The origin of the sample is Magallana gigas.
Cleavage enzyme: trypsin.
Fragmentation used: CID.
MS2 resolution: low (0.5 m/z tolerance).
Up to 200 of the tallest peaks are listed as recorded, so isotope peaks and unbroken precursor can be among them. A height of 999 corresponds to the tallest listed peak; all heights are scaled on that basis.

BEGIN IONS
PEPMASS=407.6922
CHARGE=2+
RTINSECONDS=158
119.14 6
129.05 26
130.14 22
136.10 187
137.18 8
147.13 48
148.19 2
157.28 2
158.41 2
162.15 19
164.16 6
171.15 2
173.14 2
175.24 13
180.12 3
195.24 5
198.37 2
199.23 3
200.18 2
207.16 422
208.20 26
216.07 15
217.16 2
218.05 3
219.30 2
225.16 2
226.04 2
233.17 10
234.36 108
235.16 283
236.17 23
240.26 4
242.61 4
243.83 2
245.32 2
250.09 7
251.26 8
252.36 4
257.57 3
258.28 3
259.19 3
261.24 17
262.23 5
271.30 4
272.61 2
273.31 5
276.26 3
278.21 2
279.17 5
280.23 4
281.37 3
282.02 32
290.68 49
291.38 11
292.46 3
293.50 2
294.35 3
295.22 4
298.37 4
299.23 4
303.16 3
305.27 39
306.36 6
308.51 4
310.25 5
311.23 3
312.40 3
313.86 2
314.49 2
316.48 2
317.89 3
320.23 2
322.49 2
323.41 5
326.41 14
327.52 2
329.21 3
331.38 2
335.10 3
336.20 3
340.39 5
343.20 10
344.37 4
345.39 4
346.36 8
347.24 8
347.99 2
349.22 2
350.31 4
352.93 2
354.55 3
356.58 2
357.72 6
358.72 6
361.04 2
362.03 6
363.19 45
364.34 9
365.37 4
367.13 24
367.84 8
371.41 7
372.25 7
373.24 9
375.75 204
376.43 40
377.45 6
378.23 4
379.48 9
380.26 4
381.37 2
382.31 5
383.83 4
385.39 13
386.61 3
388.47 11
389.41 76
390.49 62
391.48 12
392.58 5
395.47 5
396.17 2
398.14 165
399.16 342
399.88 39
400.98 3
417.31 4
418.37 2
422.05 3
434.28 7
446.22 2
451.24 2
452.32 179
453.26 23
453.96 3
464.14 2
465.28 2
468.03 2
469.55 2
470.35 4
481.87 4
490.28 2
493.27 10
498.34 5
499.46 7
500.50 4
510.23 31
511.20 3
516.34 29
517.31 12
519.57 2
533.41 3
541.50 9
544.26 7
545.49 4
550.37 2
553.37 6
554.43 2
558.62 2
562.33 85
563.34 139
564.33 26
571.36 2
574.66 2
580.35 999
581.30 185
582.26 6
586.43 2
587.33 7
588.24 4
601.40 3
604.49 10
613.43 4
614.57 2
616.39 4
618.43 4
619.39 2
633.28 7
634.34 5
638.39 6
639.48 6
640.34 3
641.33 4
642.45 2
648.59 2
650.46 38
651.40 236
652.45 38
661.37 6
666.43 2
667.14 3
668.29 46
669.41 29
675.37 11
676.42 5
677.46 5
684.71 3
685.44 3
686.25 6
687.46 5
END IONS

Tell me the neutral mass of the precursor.
813.370 Da, i.e. (m/z − 1.00728) × 2.

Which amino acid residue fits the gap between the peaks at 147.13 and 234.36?
gap=87.23; residue=serine (S); residue mass=87.03

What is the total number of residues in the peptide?
Its length is 7 residues.

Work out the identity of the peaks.
  147.13 y1
  207.16 a2
  234.36 y2
  235.16 b2
  290.68 y5++
  305.27 y3
  363.19 b3
  364.34 b3 isotope
  399.16 parent-H2O++
  452.32 y4
  453.26 y4 isotope
  510.23 b4
  511.20 b4 isotope
  562.33 y5-H2O
  563.34 b5-H2O or y5-NH3
  580.35 y5
  581.30 b5
  582.26 b5 isotope
  650.46 b6-H2O
  651.40 y6
  652.45 y6 isotope
  668.29 b6

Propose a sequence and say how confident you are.
YAQM[Oxidation]ASK
Conf.: 99%
Next best: none close

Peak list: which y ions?
y1, y2, y3, y4, y5 and y6.